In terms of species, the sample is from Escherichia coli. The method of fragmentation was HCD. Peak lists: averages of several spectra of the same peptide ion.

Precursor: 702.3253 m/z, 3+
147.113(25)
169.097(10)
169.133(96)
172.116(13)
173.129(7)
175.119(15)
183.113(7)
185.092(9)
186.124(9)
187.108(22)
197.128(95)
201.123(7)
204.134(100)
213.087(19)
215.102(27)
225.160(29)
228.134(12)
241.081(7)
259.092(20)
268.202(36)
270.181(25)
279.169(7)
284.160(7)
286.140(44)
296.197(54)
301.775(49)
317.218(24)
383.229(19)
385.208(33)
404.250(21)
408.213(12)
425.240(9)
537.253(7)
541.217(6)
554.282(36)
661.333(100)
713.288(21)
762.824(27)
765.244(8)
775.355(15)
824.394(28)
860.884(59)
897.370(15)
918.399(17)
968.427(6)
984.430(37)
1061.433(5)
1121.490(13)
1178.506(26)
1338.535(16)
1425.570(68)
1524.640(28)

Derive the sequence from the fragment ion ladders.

The 3+ precursor at m/z 702.3253 corresponds to a neutral mass of 2103.954 Da.

y-ion ladder, read starting at the C-terminus, from H2O plus a proton (19.018):
y1 147.113: +128.095 = K
y2 204.134: +57.021 = G
y3 317.218: +113.084 = L/I
y4 404.250: +87.032 = S
y6 661.333: +257.083 = a gap that may be E + Q (this step gives no order)
y7 824.394: +163.061 = Y
y? 984.430: +160.036 = a gap that may be C + G (this step gives no order)
y? 1121.490: +137.060 = H
y? 1178.506: +57.016 = G
y? 1338.535: +160.029 = a gap that may be C + G (this step gives no order)
y? 1425.570: +87.035 = S
y? 1524.640: +99.070 = V
From the last y ion to the intact peptide (MH+): 580.32 = residues left unassigned

Start at 1.007 (a proton) and follow the b series from the N-terminus:
b? 270.181: +269.174 = a gap that may be L/I + R (this step gives no order)
b? 385.208: +115.027 = D

From b 385.208, y 1524.640 and the neutral mass: 196.12 = a gap that may be P + V (this step gives no order)

The steps fix {269.174}D{196.12}VS{160.029}GH{160.036}Y{257.083}SLGK, where a mass stands for residues that they leave open. I and L are not distinguished.

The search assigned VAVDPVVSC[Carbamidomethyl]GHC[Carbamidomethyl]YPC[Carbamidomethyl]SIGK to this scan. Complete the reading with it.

269.174 = VAV (calculated 269.174)
196.12 = PV (calculated 196.121)
160.029 = C[Carbamidomethyl] (calculated 160.031)
160.036 = C[Carbamidomethyl] (calculated 160.031)
257.083 = PC[Carbamidomethyl] (calculated 257.083)
Peptide mass: 2103.954 Da (calculated).

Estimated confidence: 0.99
Peak labels:
y6	661.33
y2	204.13
int PV-28	169.13
int PV	197.13
y12	1425.57
y15(2+)	860.88
int PVV	296.20
int AVD	286.14
y8	984.43
b4	385.21
y7	824.39
y13	1524.64
y13(2+)	762.82
int VD	215.10
y10	1178.51
b3	270.18
y1	147.11
y3	317.22
y2-17	187.11
y12(2+)	713.29
y4	404.25
int PVVS	383.23
int DP	213.09
y16(2+)	918.40
y11	1338.54
y9	1121.49
y2-18	186.12
int DP-28	185.09
int SI	201.12
int SI-18	183.11
int SI-28	173.13